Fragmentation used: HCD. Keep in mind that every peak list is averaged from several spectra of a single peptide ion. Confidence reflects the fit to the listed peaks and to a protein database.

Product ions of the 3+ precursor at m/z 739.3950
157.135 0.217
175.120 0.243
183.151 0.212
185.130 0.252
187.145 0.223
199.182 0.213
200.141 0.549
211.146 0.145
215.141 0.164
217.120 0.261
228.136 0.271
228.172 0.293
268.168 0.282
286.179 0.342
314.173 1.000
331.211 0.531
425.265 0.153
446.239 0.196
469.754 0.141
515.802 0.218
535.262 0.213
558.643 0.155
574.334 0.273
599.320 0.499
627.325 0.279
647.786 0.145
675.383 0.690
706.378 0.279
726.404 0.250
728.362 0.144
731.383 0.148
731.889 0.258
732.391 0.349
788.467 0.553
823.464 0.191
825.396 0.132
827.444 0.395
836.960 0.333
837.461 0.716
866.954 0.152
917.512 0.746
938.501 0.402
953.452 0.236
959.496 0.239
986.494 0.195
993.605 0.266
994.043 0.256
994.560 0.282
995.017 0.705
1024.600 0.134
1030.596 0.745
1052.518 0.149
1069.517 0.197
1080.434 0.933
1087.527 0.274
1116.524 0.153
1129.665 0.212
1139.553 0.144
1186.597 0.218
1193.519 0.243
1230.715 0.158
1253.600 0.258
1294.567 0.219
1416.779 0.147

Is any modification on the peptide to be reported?
No, none to report.

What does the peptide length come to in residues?
Number of residues: 21.

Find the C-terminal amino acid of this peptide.
R, arginine.

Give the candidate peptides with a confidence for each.
VKAGQNAMDATVLEITKDGVR (near certain, 99%)

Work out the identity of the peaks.
175.12: y(1), 331.21: y(3), 446.24: y(4), 574.33: y(5), 675.38: y(6), 788.47: y(7), 917.51: y(8), 1030.60: y(9), 515.80: y(9)^2+, 1129.67: y(10), 1230.72: y(11), 1416.78: y(13), 866.95: y(16)^2+, 959.50: y(18)^2+, 995.02: y(19)^2+, 706.38: y(20)^3+, 228.17: b(2), 1087.53: b(11), 1186.60: b(12), 211.15: b(2)-NH3, 1069.52: b(11)-H2O, 535.26: b(11)-H2O^2+, 187.15: int(IT-CO), 200.14: int(KA), 215.14: int(IT)